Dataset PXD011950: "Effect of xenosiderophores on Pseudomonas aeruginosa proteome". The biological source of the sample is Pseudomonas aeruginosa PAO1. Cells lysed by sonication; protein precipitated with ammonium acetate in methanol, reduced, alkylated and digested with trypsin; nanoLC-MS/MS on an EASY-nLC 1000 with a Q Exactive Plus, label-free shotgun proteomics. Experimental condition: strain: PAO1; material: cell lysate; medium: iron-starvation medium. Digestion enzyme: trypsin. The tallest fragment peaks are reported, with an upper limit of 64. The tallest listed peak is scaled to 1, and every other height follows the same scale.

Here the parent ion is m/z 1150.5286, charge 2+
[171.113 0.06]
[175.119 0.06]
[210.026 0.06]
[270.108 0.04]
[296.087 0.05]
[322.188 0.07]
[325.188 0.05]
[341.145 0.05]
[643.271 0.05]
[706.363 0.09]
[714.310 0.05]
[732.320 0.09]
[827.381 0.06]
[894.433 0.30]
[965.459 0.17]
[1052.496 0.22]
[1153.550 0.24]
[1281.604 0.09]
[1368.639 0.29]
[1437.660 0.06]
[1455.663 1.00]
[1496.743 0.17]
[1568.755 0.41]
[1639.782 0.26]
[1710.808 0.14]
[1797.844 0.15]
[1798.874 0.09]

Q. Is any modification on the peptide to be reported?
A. None to report.

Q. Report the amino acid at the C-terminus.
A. R (arginine).

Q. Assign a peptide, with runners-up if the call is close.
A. STADQSAAISSQTSAGMQQQFR (confident, 99%)

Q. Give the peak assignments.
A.
- y1, 175.119
- y2, 322.188
- y5, 706.363
- y7, 894.433
- y8, 965.459
- y9, 1052.496
- y10, 1153.550
- y11, 1281.604
- y12, 1368.639
- y13, 1455.663
- y14, 1568.755
- y15, 1639.782
- y16, 1710.808
- y17, 1797.844
- b8, 732.320
- y13-H2O, 1437.660
- b7-H2O, 643.271
- b8-H2O, 714.310
- b9-H2O, 827.381

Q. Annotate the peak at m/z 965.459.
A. The identity of the m/z 965.459 peak is y8: the last 8 residues (AGMQQQFR), charge 1+.

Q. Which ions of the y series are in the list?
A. y1, y2, y5, y7, y8, y9, y10, y11, y12, y13, y14, y15, y16 and y17.